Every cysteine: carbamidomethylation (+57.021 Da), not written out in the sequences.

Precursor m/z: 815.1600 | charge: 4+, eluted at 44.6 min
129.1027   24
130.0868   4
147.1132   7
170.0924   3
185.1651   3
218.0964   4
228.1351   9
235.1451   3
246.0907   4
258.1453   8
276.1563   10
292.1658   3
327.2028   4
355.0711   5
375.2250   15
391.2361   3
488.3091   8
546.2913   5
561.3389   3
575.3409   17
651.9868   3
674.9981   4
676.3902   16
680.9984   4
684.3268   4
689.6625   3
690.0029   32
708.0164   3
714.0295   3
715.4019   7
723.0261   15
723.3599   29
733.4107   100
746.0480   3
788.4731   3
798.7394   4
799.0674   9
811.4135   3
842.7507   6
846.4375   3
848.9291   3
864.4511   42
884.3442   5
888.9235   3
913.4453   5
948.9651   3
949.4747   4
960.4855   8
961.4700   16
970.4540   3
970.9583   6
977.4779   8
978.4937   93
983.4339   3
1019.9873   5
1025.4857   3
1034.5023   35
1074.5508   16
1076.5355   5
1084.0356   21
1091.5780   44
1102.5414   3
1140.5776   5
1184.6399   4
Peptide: KYVAVNLATSHPHYDEAGNVLNMGTSIVEK
How sure: 99%
Modified residues: none
Molecular formula: C143H225N39O46S
Theoretical neutral mass: 3256.6187 Da
Protein: Beta,beta-carotene 15,15'-dioxygenase (BCO1, Q9HAY6)
Protein positions: 162-191
Taxon: Homo sapiens
Observed mass: 3256.611 Da
Fragment annotation: 129.10 y1-H2O; 130.09 y1-NH3; 147.11 y1; 218.10 int. NM-CO; 228.14 int. NL; 246.09 int. NM; 258.15 y2-H2O; 276.16 y2; 292.17 b2; 327.20 int. VNL; 375.23 y3; 391.24 b3; 488.31 y4; 546.29 y10^2; 561.34 b5; 575.34 y5; 651.99 b18^3; 676.39 y6; 690.00 b19^3; 715.40 y7-H2O; 723.03 b20^3; 723.36 b20^3 isotope; 733.41 y7; 788.47 b7; 798.74 b22^3; 799.07 b22^3 isotope; 846.44 y8-H2O; 848.93 b15^2; 864.45 y8; 913.45 b16^2; 948.97 b17^2; 949.47 b17^2 isotope; 960.49 y9-H2O; 961.47 y9-NH3; 977.48 b18^2; 978.49 y9; 1025.49 b19-H2O^2; 1034.50 b19^2; 1074.55 y10-NH3; 1084.04 b20^2; 1091.58 y10; 1140.58 b21^2; 1184.64 b11

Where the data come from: The material is from Homo sapiens. The proteins had been digested by trypsin. Which fragmentation method? HCD.